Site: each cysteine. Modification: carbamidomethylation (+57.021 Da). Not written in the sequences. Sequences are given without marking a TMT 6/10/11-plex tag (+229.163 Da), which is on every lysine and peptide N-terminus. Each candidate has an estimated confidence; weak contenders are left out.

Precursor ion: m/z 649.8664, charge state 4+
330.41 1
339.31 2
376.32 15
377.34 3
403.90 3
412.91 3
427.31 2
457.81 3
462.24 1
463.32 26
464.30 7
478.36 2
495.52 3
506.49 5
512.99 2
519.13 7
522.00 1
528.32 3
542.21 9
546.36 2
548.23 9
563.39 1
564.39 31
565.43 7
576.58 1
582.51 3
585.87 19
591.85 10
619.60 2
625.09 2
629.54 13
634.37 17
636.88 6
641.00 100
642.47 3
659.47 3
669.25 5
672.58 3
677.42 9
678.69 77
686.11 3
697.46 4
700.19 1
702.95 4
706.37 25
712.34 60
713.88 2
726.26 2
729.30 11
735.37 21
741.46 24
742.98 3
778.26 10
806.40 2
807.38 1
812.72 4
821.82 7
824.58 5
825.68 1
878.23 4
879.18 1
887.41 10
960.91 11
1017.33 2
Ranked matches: {"EASHKPYVIASMM(+15.99)LTSK": "strong, 95%"}
Mods: oxidation on M13
Elemental formula: C107[13C]12H197N24[15N]3O32S2
Mass error: -0.3 ppm
Matched intensity: 64%
Protein: ornithine carbamoyltransferase (PAPYR_676, M4QW99)
Residues: 374-390
Precursor neutral mass: 2595.436 Da
Stretches of unproven order: E1-K5, P6-V8, I9-A10, S11-M12
Interpreted peaks: b13^3+ 641.00, b14^3+ 678.69, b15^3+ 712.34, y3 564.39, y2 463.32, y1 376.32, b13^2+ 960.91, b12^2+ 887.41, b10^2+ 778.26, b12^3+ 591.85, b11^3+ or y8-H2O^2+ 548.23, y4 677.42, y2 isotope 464.30, y3 isotope 565.43, y5 824.58, b5^2+ 506.49, b8^2+ 686.11, y4-H2O 659.47, y1 isotope 377.34, b14^2+ 1017.33, y5-H2O 806.40, y5 isotope 825.68, y5-H2O isotope 807.38

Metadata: The biological material was derived from Paratrimastix pyriformis. The sample: material: cells; tmt channels: differential centrifugation subcellular fractions (LOPIT). Proteolysis was carried out with trypsin. Which instrument and fragmentation? Orbitrap Fusion and CID. Fragment tolerance: 0.5 m/z.